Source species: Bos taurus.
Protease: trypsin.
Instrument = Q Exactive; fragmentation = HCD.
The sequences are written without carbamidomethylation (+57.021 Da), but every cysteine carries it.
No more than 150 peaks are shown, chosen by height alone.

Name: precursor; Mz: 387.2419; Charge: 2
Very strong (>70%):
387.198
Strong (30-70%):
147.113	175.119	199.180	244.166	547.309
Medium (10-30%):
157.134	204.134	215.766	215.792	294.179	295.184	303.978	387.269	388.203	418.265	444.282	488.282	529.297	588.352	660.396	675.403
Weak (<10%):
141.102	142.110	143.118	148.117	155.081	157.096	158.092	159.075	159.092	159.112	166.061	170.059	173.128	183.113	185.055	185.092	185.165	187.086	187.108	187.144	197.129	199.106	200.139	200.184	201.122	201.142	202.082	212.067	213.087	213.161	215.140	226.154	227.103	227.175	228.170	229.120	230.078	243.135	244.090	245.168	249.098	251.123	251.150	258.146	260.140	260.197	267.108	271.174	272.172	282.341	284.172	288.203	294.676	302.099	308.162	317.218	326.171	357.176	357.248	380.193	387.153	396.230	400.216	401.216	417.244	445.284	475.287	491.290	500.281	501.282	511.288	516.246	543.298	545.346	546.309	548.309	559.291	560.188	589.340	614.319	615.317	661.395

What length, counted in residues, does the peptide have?
The peptide is 7 residues long.

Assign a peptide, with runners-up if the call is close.
LLETLGK (confidence 0.98)

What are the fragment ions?
* 147.11 = y_1 +K
* 204.13 = y_2 +G
* 317.22 = y_3 +L
* 418.27 = y_4 +T
* 547.31 = y_5 +E
* 660.40 = y_6 +L
* 227.18 = b_2 +LL
* 187.11 = y_2-NH3
* 201.12 = y_4-NH3 2+
* 529.30 = y_5-H2O
* 199.18 = a_2
* 148.12 = y_1 isotope
* 200.18 = a_2 isotope
* 548.31 = y_5 isotope
* 661.40 = y_6 isotope

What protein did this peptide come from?
Copper transport protein ATOX1 (ATOX1, Q3T0E0), residues 51 to 57; number of other genes with the same peptide: 2.